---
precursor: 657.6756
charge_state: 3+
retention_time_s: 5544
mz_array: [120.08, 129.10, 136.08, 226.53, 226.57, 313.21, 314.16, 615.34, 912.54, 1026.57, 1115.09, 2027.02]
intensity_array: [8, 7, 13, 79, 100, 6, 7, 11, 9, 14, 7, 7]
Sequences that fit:
#1 LSMAEQDAVNALLHFGVR - possible, 60%
#2 anything else - possible, 40%
Precursor neutral mass: 1970.005 Da
Peak annotations: 120.08 (imm(F)) | 314.16 (b3-H2O) | 615.34 (y5) | 912.54 (y8) | 1026.57 (y9)

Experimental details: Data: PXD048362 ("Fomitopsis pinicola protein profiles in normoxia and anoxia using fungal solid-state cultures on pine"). The material is from Fomitopsis pinicola. Digestion of the proteins employed trypsin. Spectrometer: Orbitrap Exploris 480.